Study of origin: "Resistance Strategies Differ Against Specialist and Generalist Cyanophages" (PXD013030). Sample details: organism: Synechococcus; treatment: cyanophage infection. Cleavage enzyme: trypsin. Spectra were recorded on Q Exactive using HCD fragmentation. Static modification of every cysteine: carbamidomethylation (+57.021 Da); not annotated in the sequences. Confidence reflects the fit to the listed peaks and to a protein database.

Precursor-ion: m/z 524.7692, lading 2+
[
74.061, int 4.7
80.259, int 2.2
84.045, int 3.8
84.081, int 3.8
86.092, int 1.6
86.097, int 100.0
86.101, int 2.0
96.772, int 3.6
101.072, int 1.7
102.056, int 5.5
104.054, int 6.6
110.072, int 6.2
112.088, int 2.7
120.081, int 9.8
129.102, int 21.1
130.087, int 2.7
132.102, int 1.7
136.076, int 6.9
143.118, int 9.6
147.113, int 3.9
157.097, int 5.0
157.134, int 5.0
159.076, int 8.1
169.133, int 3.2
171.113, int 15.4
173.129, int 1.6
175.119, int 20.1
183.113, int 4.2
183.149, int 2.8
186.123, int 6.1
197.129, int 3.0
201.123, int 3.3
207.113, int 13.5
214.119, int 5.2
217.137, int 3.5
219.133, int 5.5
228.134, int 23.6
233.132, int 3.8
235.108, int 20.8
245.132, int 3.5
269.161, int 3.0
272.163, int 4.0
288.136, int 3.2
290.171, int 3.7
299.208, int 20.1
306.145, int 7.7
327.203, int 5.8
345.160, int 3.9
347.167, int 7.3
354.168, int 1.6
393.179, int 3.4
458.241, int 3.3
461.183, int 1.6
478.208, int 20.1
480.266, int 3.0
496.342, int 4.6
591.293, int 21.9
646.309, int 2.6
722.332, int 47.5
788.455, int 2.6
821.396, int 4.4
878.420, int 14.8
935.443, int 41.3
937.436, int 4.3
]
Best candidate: IGGVMIMGDR 80%; LGGVMIMGDR 20%
Peak labels under the best match:
[
74.061, int 4.7 <none>
80.259, int 2.2 <none>
84.045, int 3.8 <none>
84.081, int 3.8 <none>
86.092, int 1.6 <none>
86.097, int 100.0 <L/I immonium>
86.101, int 2.0 <none>
96.772, int 3.6 <none>
101.072, int 1.7 <none>
102.056, int 5.5 <none>
104.054, int 6.6 <M immonium>
110.072, int 6.2 <none>
112.088, int 2.7 <R-NH3 immonium>
120.081, int 9.8 <none>
129.102, int 21.1 <int. GV-CO>
130.087, int 2.7 <none>
132.102, int 1.7 <none>
136.076, int 6.9 <none>
143.118, int 9.6 <a(2)>
147.113, int 3.9 <none>
157.097, int 5.0 <int. GV>
157.134, int 5.0 <none>
159.076, int 8.1 <none>
169.133, int 3.2 <none>
171.113, int 15.4 <b(2)>
173.129, int 1.6 <none>
175.119, int 20.1 <y(1)>
183.113, int 4.2 <none>
183.149, int 2.8 <none>
186.123, int 6.1 <none>
197.129, int 3.0 <none>
201.123, int 3.3 <none>
207.113, int 13.5 <none>
214.119, int 5.2 <int. GGV>
217.137, int 3.5 <int. MI-CO>
219.133, int 5.5 <none>
228.134, int 23.6 <b(3)>
233.132, int 3.8 <none>
235.108, int 20.8 <none>
245.132, int 3.5 <int. MI>
269.161, int 3.0 <none>
272.163, int 4.0 <none>
288.136, int 3.2 <int. GVM>
290.171, int 3.7 <none>
299.208, int 20.1 <a(4)>
306.145, int 7.7 <none>
327.203, int 5.8 <b(4)>
345.160, int 3.9 <int. GGVM>
347.167, int 7.3 <y(3)>
354.168, int 1.6 <none>
393.179, int 3.4 <none>
458.241, int 3.3 <b(5)>
461.183, int 1.6 <y(4)-NH3>
478.208, int 20.1 <y(4)>
480.266, int 3.0 <none>
496.342, int 4.6 <none>
591.293, int 21.9 <y(5)>
646.309, int 2.6 <none>
722.332, int 47.5 <y(6)>
788.455, int 2.6 <none>
821.396, int 4.4 <y(7)>
878.420, int 14.8 <y(8)>
935.443, int 41.3 <y(9)>
937.436, int 4.3 <none>
]